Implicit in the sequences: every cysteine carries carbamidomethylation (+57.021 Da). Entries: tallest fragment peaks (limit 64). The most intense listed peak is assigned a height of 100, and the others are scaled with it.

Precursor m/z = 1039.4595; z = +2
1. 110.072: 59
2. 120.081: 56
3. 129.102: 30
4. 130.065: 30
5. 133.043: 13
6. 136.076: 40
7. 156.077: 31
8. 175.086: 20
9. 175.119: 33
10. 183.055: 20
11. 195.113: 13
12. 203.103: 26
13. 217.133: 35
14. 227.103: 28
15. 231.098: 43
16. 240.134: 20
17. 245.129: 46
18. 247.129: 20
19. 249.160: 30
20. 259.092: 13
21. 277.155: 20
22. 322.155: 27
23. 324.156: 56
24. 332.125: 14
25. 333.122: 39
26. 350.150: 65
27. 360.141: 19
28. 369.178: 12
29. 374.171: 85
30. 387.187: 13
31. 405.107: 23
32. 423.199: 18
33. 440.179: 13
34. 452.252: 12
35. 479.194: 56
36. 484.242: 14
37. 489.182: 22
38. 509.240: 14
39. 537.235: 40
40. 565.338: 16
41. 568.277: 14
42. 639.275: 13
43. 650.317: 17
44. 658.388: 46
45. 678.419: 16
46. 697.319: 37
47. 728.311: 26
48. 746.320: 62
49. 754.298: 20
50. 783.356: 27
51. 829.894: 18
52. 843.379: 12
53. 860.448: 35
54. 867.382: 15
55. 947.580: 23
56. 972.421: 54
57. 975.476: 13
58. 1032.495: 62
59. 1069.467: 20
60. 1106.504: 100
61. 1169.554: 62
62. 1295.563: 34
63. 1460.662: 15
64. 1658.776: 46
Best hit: TEEEKEPEPPEPFEYLD (99%)
PTMs: none | Chemical formula: C93H132N18O36 | Calculated mass: 2076.9052 Da | Error: -0.3 ppm | Share of listed intensity explained: 44% | Backbone bonds with an ion: 9 of 16 | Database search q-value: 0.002 | Protein: 26S proteasome non-ATPase regulatory subunit 1 (LOC118267453, A0A2H1W0Q6) | Location: 984-1000 | Peptide ends: one end was not made by the enzyme | Residues whose order the peaks leave open: T1-E2, K5-E6, P10-E11, P12-Y15, L16-D17
Fragment matches: y2 = 247.129, y6 = 783.356, y9 = 1106.504, b2 = 231.098, b3 = 360.141, b4 = 489.182, b6 = 746.320, b7 = 843.379, b8 = 972.421, b9 = 1069.467, b11 = 1295.563, b6-H2O = 728.311, b11-H2O(2+) = 639.275, a2 = 203.103, int(PEP) = 324.156, int(EEK-H2O) = 369.178, int(EPF) = 374.171, int(EEK) = 387.187, int(FEY) = 440.179, int(EKEP) = 484.242, int(PFEY) = 537.235, int(PPEPF) = 568.277, int(PFEYL) = 650.317, int(PPEPFE) = 697.319, F immonium = 120.081, Y immonium = 136.076

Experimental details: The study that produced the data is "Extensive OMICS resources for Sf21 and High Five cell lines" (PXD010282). Species listed for the study: Spodoptera frugiperda and Trichoplusia ni. Sample conditions: strain: Sf21; material: cells; extract: tryptic peptides, high pH reversed-phase prefractionated; method: MaxQuant Andromeda peak list, HCD FTMS. The sample was digested using trypsin. Fragment peaks have been charge-reduced to 1+ wherever their charge could be determined.